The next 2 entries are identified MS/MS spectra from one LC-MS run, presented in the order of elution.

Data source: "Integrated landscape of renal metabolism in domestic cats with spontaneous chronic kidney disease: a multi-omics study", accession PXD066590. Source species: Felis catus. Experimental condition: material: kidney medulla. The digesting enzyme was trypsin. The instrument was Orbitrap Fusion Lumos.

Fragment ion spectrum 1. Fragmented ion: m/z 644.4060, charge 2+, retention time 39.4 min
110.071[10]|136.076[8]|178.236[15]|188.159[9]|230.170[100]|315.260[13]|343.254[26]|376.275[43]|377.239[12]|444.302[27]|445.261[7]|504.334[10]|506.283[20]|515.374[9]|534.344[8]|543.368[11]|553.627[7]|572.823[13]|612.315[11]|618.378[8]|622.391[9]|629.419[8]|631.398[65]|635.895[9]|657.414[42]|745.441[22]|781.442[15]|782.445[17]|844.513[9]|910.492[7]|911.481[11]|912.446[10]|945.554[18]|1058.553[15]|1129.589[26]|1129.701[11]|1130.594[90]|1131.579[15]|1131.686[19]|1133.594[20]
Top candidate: [+229.1629]-LTVNPGTK[+229.1629], 99%
Fragment matches:
ion	m/z
whole tag	230.170
y4	631.398
y1	376.275
b4	657.414
b2	444.302
b1	343.254
y5	745.441
y7	945.554
a1	315.260
b3	543.368
y6	844.513
parent-NH3++	635.895
a3	515.374
y3	534.344
a4	629.419

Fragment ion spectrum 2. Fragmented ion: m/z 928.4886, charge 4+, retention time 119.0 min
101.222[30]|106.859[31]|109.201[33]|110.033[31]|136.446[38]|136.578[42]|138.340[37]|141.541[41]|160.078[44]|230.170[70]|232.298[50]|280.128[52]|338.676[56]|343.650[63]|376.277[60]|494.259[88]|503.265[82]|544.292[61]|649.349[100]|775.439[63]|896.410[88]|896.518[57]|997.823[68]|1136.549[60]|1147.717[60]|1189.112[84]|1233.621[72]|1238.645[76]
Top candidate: [+229.1629]-NSAFPTGTMVVASSGWTTHSISDGK[+229.1629]DLEK[+229.1629], 90%
Fragment matches:
ion	m/z
b4	649.349
y18++	1189.112
y19++	1238.645
whole tag	230.170
y10++	775.439
y1	376.277
b9	1136.549